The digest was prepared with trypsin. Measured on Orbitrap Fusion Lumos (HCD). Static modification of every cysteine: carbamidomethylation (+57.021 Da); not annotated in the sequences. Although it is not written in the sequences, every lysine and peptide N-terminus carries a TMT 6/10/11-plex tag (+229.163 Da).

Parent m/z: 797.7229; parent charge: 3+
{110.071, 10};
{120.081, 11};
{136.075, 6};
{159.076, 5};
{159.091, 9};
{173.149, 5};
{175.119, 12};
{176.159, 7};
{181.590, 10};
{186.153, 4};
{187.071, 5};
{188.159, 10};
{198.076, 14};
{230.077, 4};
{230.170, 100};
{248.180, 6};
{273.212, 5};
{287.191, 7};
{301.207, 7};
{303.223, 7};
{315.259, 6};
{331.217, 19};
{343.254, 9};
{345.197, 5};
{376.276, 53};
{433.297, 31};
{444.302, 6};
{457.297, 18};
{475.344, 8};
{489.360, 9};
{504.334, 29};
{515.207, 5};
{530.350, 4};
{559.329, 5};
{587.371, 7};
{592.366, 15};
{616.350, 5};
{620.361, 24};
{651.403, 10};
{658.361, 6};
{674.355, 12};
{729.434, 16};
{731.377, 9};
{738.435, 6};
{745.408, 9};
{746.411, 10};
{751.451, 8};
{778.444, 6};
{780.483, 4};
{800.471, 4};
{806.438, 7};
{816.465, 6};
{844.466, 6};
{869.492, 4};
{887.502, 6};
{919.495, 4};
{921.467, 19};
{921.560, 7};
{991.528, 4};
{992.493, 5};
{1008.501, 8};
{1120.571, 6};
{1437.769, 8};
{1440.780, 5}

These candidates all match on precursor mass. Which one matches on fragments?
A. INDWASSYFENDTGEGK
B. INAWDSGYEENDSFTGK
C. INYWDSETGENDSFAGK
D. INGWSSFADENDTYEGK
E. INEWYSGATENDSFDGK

Result: C, INYWDSETGENDSFAGK.

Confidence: very high, 99%
Assignments:
230.170  whole tag
376.276  y1
433.297  y2
504.334  y3
620.361  b3
921.467  b5
457.297  b2
592.366  a3
120.081  immonium F
651.403  y4
343.254  b1
159.091  immonium W
1008.501  b6
806.438  b4
315.259  a1
136.075  immonium Y
778.444  a4
738.435  y5